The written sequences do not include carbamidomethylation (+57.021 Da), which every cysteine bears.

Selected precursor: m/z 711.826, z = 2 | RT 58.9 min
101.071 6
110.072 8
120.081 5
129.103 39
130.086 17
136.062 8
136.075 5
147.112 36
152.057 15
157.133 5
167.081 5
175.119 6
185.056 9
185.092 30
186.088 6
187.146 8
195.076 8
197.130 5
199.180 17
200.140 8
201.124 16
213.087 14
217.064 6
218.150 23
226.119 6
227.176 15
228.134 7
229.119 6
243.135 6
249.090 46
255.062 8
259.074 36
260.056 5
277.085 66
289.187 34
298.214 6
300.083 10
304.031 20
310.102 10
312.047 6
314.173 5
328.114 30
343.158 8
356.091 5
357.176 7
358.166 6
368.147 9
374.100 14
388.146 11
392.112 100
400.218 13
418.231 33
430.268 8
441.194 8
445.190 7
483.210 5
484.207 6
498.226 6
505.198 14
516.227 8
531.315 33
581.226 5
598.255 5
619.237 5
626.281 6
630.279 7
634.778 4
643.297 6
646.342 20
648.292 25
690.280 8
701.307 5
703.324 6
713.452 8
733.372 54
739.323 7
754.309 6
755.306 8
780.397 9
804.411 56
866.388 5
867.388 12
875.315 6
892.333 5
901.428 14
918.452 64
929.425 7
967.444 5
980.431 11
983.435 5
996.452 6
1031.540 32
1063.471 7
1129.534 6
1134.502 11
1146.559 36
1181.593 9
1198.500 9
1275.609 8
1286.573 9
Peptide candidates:
1. M[Oxidation]EDLNASDIEAAK - firm
Molecular formula: C57H95N15O25S | Theoretical neutral mass: 1421.6344 Da | Intensity explained: 65% | Organism: Helicobacter cinaedi | Measured neutral mass: 1421.637 Da | Order not fixed by the main ion series: none
Fragment annotation:
- 392.112: b3
- 277.085: b2
- 918.452: y9
- 804.411: y8
- 733.372: y7
- 249.090: a2
- 129.103: y1-H2O
- 1146.559: y11
- 259.074: b2-H2O
- 147.112: y1
- 289.187: y3
- 418.231: y4
- 531.315: y5
- 1031.540: y10
- 328.114: b3-CH4SO
- 218.150: y2
- 646.342: y6
- 130.086: y1-NH3
- 201.124: y2-NH3
- 213.087: b2-CH4SO
- 901.428: y9-NH3
- 505.198: b4
- 374.100: b3-H2O
- 400.218: y4-H2O
- 388.146: int(NASD)
- 200.140: y2-H2O
- 1275.609: y12
- 690.280: b6
- 228.134: int(LN)
- 445.190: int(SDIE)
- 229.119: int(DL)
- 626.281: b6-CH4SO
- 186.088: int(NA)
- 875.315: b8-NH3
- 243.135: int(IE)
- 1129.534: y11-NH3
- 314.173: int(IEA)
- 892.333: b8
- 619.237: b5

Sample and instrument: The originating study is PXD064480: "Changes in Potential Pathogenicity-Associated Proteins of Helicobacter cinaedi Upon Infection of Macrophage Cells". Sampled organism(s): Helicobacter cinaedi CCUG 18818 = ATCC BAA-847. Conditions of this sample: strain: ATCC BAA-847. Digestion was done with trypsin. Note that the instrument was Q Exactive HF.